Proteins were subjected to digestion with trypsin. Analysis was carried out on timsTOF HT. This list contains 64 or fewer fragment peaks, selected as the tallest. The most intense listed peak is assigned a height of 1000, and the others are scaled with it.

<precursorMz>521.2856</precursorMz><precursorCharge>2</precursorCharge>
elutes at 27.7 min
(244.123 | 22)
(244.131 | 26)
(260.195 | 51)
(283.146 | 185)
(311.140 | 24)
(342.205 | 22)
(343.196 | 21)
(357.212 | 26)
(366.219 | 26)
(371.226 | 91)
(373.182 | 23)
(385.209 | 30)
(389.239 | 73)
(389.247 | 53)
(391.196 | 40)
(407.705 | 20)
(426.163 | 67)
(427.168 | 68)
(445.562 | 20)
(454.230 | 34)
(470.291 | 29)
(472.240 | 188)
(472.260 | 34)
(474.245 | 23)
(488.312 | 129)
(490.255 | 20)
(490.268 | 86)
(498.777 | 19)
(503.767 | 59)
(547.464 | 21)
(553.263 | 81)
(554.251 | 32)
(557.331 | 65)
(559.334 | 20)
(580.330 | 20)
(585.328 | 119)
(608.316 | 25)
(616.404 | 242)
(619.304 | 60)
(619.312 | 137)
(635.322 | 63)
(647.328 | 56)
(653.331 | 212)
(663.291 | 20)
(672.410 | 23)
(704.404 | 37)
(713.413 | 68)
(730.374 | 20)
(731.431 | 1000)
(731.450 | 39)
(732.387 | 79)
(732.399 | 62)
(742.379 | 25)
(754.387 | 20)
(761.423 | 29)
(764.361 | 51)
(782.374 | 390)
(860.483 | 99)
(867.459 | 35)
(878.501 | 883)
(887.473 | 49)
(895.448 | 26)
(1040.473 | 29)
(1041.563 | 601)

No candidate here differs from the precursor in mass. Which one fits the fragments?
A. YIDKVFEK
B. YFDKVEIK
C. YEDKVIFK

Answer: B
Matched b and y ions per candidate: 2 for A, 12 for B and 2 for C.

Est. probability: 0.99
Fragment ions:
244.13  internal DK
260.20  y2
283.15  a2
311.14  b2
342.21  internal VEI
343.20  internal DKV
357.21  y6-18^2
366.22  y6^2
371.23  y3-18
389.24  y3
391.20  internal FDK
426.16  b3
470.29  y4-18
472.24  internal DKVE
488.31  y4
490.27  internal FDKV
616.40  y5
635.32  b5-18
653.33  b5
713.41  y6-18
731.43  y6
764.36  b6-18
782.37  b6
860.48  y7-18
867.46  a7
878.50  y7
895.45  b7
1041.56  parent